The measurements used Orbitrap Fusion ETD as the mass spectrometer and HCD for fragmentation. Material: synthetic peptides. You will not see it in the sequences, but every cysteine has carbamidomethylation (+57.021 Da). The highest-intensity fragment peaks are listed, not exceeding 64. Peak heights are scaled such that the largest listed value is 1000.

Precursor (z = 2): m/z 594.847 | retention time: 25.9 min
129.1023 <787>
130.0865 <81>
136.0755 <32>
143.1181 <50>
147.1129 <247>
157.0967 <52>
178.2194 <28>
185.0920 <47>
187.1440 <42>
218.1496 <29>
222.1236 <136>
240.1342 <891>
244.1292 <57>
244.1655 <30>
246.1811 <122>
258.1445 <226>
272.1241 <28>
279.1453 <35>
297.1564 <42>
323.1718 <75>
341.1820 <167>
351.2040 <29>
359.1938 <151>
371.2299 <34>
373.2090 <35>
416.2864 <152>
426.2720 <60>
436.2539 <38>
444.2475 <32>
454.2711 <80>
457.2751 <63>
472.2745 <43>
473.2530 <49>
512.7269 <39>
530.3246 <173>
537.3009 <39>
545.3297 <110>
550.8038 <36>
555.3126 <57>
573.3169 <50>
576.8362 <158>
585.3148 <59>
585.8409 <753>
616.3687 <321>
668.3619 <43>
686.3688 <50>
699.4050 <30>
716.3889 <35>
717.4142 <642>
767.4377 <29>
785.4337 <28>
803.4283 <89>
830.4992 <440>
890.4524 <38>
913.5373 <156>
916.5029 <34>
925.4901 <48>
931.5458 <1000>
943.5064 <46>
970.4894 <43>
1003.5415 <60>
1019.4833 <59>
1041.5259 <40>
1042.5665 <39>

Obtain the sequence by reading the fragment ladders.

Converting the precursor at m/z 594.847 (2+) to neutral mass gives 1187.679 Da.

y-ion series, C-terminus onward, starting at 19.018 (water plus a proton):
y1 147.1129: +128.0951 = K
y2 246.1811: +99.0682 = V
y4 416.2864: +170.1053 = a gap, perhaps A + V, or G + L/I
y5 545.3297: +129.0433 = E
y6 616.3687: +71.0390 = A
y7 717.4142: +101.0455 = T
y8 830.4992: +113.0850 = L/I
y9 931.5458: +101.0466 = T
The whole peptide (MH+) lies 257.14 above the last y ion, matching a gap, perhaps E + K, or R + T

The b ions, taken from the N-terminus, build up from a proton (1.007):
b2 258.1445: +257.1372 = a gap, perhaps E + K, or R + T
b3 359.1938: +101.0493 = T
b4 472.2745: +113.0807 = L/I
b 943.5064: +471.2319 = a gap, left open
Spacing between the final b ion and MH+ minus water: 227.17 = a gap, perhaps K + V

These steps get as far as [257.1372]TLTAE[170.1053]VK, leaving the gaps open. L stands for leucine or isoleucine, which have the same mass.

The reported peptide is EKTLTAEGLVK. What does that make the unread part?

257.1372: EK, 257.138 by calculation
170.1053: GL, 170.106 by calculation
Total: 1187.676 Da calculated, 1187.679 Da from the precursor.

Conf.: 99%
Ion assignments:
931.5458  y9
240.1342  b2-H2O
129.1023  y1-H2O
585.8409  precursor-H2O++
717.4142  y7
830.4992  y8
616.3687  y6
147.1129  y1
258.1445  b2
530.3246  y10++
341.1820  b3-H2O
913.5373  y9-H2O
416.2864  y4
359.1938  b3
246.1811  y2
545.3297  y5
130.0865  y1-NH3
457.2751  y9-H2O++
555.3126  b5-H2O
925.4901  b9-H2O
943.5064  b9
472.2745  b4
699.4050  y7-H2O